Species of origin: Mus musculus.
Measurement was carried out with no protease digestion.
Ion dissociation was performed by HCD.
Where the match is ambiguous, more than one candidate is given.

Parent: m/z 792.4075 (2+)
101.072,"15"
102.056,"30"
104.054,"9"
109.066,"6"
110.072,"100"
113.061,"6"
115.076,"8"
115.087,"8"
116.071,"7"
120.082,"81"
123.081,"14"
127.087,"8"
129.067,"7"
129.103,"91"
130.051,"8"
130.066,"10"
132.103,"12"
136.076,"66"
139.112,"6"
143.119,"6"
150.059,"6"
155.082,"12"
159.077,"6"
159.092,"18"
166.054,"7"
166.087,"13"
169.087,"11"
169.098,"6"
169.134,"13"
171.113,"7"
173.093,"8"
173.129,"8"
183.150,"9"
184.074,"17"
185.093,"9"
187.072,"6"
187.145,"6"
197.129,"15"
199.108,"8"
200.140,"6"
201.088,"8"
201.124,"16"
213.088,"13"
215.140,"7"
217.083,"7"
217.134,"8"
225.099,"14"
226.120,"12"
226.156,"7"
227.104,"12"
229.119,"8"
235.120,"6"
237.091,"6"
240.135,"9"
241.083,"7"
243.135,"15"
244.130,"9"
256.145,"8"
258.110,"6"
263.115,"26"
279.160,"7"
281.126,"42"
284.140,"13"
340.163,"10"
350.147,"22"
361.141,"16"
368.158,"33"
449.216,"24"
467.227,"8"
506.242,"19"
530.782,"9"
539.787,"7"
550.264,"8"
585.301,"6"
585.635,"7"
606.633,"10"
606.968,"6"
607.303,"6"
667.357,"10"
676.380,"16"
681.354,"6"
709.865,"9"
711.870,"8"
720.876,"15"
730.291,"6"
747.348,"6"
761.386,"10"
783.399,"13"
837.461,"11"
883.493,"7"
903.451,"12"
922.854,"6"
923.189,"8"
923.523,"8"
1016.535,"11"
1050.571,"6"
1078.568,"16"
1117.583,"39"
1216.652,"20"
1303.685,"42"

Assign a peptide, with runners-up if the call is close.
(+42.01)-THSVTLRGPSPWGF (firm, 99%)

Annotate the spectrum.
110.07 imm. H
116.07 a1
120.08 imm. F
127.09 internal GP-CO
155.08 internal GP
159.09 imm. W
166.09 y1
173.13 internal VT-CO
185.09 internal PS
187.15 internal TL-CO
197.13 internal TL-H2O
201.12 internal VT
215.14 internal TL
225.10 internal HS
256.15 internal PW-CO
263.12 b2-H2O
281.13 b2
284.14 internal PW
340.16 a3
350.15 b3-H2O
368.16 b3
449.22 b4-H2O
467.23 b4
506.24 y4
530.78 b10-H2O++
539.79 b10++
550.26 b5-H2O
681.35 b6
709.87 b13++
711.87 y13-H2O++
720.88 y13++
747.35 y7
783.40 prec-H2O++
837.46 b7
903.45 y8
1016.54 y9
1050.57 a10
1078.57 b10
1117.58 y10
1216.65 y11
1303.69 y12

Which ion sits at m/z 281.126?
The peak at m/z 281.126 comes from b2, that is, the first 2 residues (TH), charge 1+.

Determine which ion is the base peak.
m/z 110.072 is assigned as imm. H, that is, the immonium ion of histidine.

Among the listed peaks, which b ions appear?
b2, b3, b4, b6, b7, b10 and b13.